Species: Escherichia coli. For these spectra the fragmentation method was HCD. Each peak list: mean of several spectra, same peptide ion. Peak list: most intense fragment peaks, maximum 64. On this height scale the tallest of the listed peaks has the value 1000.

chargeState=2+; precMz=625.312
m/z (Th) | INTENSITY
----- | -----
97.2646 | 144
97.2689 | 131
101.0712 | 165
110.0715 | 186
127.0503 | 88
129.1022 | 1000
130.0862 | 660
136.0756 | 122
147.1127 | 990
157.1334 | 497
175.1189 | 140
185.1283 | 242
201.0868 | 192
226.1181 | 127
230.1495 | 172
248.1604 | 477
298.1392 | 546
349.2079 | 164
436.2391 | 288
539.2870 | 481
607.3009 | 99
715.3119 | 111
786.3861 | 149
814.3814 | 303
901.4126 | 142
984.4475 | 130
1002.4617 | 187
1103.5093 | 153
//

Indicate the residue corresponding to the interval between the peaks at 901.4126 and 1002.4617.
With a residue mass of 101.0477, threonine (T) matches the gap of 101.0491.

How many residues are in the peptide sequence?
It contains 11 residues.

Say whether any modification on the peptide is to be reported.
No, none to report.

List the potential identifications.
GDAERWVSTTK (0.99)

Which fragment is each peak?
y1-H2O: 129.1022
y1: 147.1127
y1-NH3: 130.0862
y9++: 539.2870
y2: 248.1604
b7: 814.3814
y4: 436.2391
internal AE: 201.0868
b9: 1002.4617
y2-H2O: 230.1495
y3: 349.2079
b10: 1103.5093
a7: 786.3861
b8: 901.4126
b9-H2O: 984.4475
b6: 715.3119

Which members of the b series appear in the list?
b6, b7, b8, b9 and b10.